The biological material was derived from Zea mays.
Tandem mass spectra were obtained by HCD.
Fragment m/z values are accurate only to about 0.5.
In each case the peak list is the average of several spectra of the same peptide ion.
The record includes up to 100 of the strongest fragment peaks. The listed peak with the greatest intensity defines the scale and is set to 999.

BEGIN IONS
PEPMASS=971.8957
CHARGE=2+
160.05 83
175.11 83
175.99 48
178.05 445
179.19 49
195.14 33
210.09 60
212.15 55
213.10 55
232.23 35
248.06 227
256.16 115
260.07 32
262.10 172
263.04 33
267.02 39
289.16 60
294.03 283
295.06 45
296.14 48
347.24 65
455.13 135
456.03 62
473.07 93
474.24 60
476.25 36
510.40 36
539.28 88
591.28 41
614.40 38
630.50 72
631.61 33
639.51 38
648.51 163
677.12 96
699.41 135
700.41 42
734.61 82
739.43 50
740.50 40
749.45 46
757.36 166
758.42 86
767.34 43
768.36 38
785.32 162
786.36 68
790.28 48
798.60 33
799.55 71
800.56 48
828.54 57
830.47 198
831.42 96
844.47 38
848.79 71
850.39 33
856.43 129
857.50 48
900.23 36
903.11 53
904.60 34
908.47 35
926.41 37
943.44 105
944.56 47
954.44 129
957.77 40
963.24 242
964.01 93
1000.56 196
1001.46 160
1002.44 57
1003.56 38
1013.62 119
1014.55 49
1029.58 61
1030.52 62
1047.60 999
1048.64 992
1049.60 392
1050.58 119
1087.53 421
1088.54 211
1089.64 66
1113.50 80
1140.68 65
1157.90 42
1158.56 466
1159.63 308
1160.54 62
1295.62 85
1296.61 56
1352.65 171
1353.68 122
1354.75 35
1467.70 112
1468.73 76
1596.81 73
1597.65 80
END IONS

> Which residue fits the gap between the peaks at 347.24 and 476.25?
Peak-to-peak difference 129.01; matches glutamate (E), residue mass 129.04.

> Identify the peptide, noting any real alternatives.
SC(cam)VEDGHASGIMC(cam)SYNR (very strong, 99%)

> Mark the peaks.
m/z 175.11: y1
m/z 248.06: b2
m/z 289.16: y2
m/z 347.24: b3
m/z 476.25: b4
m/z 539.28: y4
m/z 591.28: b5
m/z 648.51: y11(2+) or b6
m/z 677.12: y12(2+)
m/z 699.41: y5
m/z 700.41: y5+i
m/z 734.61: y13(2+)
m/z 757.36: a7
m/z 767.34: b7-H2O
m/z 785.32: b7
m/z 786.36: b7+i
m/z 830.47: y6
m/z 831.42: y6+i
m/z 856.43: b8
m/z 857.50: b8+i
m/z 943.44: b9 or y7
m/z 963.24: precursor-H2O(2+)
m/z 1000.56: y8
m/z 1087.53: y9
m/z 1088.54: y9+i
m/z 1113.50: b11
m/z 1140.68: y10-H2O
m/z 1158.56: y10
m/z 1159.63: y10+i
m/z 1295.62: y11
m/z 1296.61: y11+i
m/z 1352.65: y12
m/z 1353.68: y12+i
m/z 1467.70: y13
m/z 1468.73: y13+i
m/z 1596.81: y14
m/z 1597.65: y14+i